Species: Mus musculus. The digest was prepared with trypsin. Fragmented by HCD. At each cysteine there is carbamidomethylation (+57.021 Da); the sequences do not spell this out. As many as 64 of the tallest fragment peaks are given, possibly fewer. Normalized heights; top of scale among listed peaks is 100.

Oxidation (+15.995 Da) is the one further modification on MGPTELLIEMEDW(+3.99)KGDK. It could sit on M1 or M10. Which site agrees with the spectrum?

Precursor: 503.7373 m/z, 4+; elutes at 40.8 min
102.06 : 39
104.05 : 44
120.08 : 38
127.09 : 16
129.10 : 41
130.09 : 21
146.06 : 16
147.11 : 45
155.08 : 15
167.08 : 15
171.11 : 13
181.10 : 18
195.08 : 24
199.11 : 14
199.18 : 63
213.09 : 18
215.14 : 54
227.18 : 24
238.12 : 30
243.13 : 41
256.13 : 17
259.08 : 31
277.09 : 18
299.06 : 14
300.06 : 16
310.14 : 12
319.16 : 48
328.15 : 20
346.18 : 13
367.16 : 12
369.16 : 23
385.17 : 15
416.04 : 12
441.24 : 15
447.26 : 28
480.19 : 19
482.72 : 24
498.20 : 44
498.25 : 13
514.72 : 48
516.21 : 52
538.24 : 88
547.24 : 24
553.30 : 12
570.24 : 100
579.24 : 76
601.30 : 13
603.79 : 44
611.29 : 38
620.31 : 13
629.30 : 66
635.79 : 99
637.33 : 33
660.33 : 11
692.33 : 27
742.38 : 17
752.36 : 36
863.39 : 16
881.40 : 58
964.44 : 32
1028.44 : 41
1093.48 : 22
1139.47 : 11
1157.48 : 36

The modification lies on M10, hence MGPTELLIEM(+15.99)EDW(+3.99)KGDK. The site that agrees with y9++ at 579.24, b6+ at 629.30 and y10++ at 635.79 is M10 and not M1.

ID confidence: 0.90
Annotation: 102.06 E immonium, 104.05 M immonium, 127.09 int(GP-CO), 129.10 y1-H2O+, 130.09 y1-NH3+, 147.11 y1+, 155.08 int(GP), 171.11 int(PT-CO), 181.10 int(PT-H2O), 199.11 int(PT), 199.18 int(LL-CO), 215.14 int(EL-CO), 227.18 int(LL), 238.12 int(GPT-H2O), 243.13 int(EL), 256.13 int(GPT), 259.08 int(EM(+15.99)-H2O), 277.09 int(EM(+15.99)), 310.14 int(PTE-H2O), 319.16 y3+, 328.15 int(PTE), 369.16 b4-H2O+, 385.17 int(GPTE), 441.24 int(PTEL), 447.26 y4+, 482.72 y8-CH4SO++, 498.20 b5-H2O+, 514.72 y8++, 516.21 b5+, 547.24 y9-CH4SO++, 570.24 y9-H2O++, 579.24 y9++, 601.30 a6+, 603.79 y10-CH4SO++, 611.29 b6-H2O+, 620.31 y5-NH3+, 629.30 b6+, 635.79 y10++, 637.33 y5+, 660.33 y11-CH4SO++, 692.33 y11++, 742.38 b7+, 752.36 y6+, 863.39 y7-H2O+, 881.40 y7+, 964.44 y8-CH4SO+, 1028.44 y8+, 1093.48 y9-CH4SO+, 1139.47 y9-H2O+, 1157.48 y9+